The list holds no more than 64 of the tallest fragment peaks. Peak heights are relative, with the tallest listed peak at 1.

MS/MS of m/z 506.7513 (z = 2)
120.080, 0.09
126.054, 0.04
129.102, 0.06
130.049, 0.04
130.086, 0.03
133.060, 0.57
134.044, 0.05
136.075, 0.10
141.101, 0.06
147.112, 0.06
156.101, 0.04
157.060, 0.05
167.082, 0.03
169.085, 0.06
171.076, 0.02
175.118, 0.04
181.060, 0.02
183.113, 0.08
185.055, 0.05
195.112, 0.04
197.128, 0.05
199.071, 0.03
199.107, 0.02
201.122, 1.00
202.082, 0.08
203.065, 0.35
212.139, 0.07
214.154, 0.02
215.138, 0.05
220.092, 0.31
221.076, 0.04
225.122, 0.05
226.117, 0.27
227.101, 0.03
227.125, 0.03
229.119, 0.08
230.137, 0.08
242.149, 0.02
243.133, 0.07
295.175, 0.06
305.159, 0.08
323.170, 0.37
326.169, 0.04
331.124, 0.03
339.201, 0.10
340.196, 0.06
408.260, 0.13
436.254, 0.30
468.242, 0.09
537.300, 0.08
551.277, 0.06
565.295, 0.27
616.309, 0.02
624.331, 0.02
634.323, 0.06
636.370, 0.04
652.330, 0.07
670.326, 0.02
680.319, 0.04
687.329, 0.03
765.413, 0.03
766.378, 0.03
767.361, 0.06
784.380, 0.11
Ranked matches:
* DLPPQLESN (98%)
Chemical formula: C43H69N11O17
Monoisotopic mass: 1011.4873 Da
Error: +0.7 ppm
Share of listed intensity explained: 70%
Bond coverage: 5 of 8
Ion assignments: 133.06 [y1], 195.11 [internal PP], 201.12 [a2], 202.08 [y2-H2O], 203.07 [y2-NH3], 214.15 [internal QL-CO], 215.14 [internal LE-CO], 220.09 [y2], 225.12 [internal LE-H2O], 226.12 [internal PQ], 229.12 [b2], 242.15 [internal QL], 243.13 [internal LE], 323.17 [internal PPQ], 326.17 [b3], 331.12 [y3-H2O], 339.20 [internal PQL], 436.25 [internal LPPQ], 468.24 [internal PQLE], 551.28 [b5], 565.30 [internal PPQLE], 652.33 [internal PPQLES], 687.33 [y6], 766.38 [y7-H2O], 767.36 [y7-NH3], 784.38 [y7]

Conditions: The biological material was derived from Arabidopsis thaliana. Sample details: material: recombinant GST-RCD1 protein; treatment: in vitro kinase assay with GST-PPK4; extract: TiO2 phosphopeptide enrichment. Digested with trypsin. The peptide ions were fragmented by HCD; the mass spectrometer was Q Exactive HF.